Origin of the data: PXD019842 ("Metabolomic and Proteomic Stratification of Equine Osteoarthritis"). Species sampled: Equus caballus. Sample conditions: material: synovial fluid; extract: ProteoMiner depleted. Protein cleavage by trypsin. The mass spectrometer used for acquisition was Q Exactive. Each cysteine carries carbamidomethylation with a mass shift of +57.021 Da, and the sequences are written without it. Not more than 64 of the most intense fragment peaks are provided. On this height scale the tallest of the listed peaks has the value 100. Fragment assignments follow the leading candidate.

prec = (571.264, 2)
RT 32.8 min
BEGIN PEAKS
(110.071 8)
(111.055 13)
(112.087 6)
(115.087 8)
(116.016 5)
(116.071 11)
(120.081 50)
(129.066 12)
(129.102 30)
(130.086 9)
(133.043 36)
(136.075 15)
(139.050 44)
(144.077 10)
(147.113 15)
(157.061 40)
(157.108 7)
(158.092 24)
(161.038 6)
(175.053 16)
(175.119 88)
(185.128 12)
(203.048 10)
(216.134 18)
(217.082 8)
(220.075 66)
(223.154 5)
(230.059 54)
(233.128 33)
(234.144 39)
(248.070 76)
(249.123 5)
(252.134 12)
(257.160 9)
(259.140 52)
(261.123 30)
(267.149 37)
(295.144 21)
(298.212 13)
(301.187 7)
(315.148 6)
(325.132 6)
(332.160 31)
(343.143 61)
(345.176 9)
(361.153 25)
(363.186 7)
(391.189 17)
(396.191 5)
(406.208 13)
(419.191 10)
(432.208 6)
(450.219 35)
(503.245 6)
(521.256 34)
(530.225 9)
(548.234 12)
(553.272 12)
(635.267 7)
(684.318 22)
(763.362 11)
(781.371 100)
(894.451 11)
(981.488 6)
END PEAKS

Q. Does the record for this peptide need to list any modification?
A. Negative.

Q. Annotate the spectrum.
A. 147.113 -> y1+, 234.144 -> y2+, 363.186 -> y3+, 450.219 -> y4+, 521.256 -> y5+, 684.318 -> y6+, 781.371 -> y7+, 391.189 -> y7++, 894.451 -> y8+, 981.488 -> y9+, 248.070 -> b2+, 361.153 -> b3+, 129.102 -> y1-H2O+, 130.086 -> y1-NH3+, 216.134 -> y2-H2O+, 345.176 -> y3-H2O+, 432.208 -> y4-H2O+, 503.245 -> y5-H2O+, 763.362 -> y7-H2O+, 230.059 -> b2-H2O+, 343.143 -> b3-H2O+, 133.043 -> a1+, 220.075 -> a2+, 217.082 -> SE internal, 233.128 -> PY-CO internal, 261.123 -> PY internal, 332.160 -> PYA internal, 419.191 -> PYAS internal, 548.234 -> PYASE internal, 635.267 -> PYASES internal, 136.075 -> immonium Y

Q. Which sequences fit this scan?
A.
* CSLPYASESK, 0.99

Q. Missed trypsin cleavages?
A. It has none.

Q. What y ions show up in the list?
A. y1, y2, y3, y4, y5, y6, y7, y8 and y9.

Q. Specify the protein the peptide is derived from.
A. Fibulin-1 (FBLN1, A0A3Q2GXX5), residues 49 to 58.

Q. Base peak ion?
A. m/z 781.371, ion y7+, the last 7 residues (PYASESK), charge 1+.